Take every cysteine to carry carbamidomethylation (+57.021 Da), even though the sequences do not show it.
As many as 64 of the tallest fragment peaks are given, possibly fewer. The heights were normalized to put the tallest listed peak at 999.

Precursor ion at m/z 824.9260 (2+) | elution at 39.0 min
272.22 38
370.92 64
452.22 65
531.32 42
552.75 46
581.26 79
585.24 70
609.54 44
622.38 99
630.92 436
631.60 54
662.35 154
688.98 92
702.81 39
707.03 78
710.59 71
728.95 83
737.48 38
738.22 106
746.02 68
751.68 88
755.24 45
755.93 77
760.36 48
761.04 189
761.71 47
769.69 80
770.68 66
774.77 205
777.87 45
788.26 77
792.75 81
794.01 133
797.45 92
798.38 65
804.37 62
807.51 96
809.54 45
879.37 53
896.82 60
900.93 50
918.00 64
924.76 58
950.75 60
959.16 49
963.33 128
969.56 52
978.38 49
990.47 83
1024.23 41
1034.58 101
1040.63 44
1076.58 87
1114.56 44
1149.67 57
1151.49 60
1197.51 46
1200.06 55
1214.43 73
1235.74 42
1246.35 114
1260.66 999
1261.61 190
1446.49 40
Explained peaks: 662.35 -> y5, 963.33 -> y8, 1034.58 -> y9, 1260.66 -> y11, 630.92 -> y11 2+, 1214.43 -> b12, 272.22 -> b3-H2O, 1197.51 -> b12-NH3, 1261.61 -> y11 13C
Leading candidate: MASVPEADSVVQFLR
Confidence: 0.99
Other candidates: none
Elemental formula: C72H117N19O23S
Theoretical neutral mass: 1647.8290 Da
Error: +5.1 ppm
Share of listed intensity explained: 36%
Bonds covered: 5 of 14
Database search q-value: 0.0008
Protein: RNA-binding protein (Tb11.01.5680, Q382C8)
Measured neutral mass: 1647.837 Da
Order not shown by the fragments: M1-V4, P5-E6, D8-V10, V11-Q12, F13-R15

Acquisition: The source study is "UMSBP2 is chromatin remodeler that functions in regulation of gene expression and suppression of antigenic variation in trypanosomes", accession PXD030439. The sample is from Trypanosoma brucei. Digestion was done with trypsin. The spectra come from LTQ Orbitrap, and fragmentation was by CID. Fragments were measured at unit resolution, so match them within 0.5 m/z.